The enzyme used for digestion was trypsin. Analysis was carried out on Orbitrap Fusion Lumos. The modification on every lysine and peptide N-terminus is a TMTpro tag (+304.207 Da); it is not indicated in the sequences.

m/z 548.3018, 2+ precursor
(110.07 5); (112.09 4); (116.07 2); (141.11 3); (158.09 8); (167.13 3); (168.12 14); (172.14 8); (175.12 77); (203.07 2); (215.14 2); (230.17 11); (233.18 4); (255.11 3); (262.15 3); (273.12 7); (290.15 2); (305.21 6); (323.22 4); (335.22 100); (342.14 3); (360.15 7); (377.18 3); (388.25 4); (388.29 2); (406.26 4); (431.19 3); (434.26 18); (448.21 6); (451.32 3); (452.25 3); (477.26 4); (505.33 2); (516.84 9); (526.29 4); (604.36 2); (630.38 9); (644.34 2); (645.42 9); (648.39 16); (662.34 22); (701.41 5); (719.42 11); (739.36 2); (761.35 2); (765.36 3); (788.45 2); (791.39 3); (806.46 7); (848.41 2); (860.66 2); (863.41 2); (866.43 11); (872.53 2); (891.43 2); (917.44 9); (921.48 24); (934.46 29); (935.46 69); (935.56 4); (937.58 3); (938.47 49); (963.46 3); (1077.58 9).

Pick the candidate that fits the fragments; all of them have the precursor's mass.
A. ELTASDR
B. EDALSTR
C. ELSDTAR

The answer is ELTASDR, option A.

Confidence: 95%
Fragment ions:
y1+ +R 175.12
y2+ +D 290.15
y3+ +S 377.18
y4+ +A 448.21
y6+ +LT 662.34
b1+ +E 434.26
b3+ +LT 648.39
b4+ +A 719.42
b5+ +S 806.46
b6+ +D 921.48
y1-NH3+ 158.09
y2-NH3+ 273.12
y3-NH3+ 360.15
y4-NH3+ 431.19
y6-H2O+ 644.34
b3-H2O+ 630.38
b4-H2O+ 701.41
b5-H2O+ 788.45
a1+ 406.26
imm. R-NH3 112.09
intact tag 305.21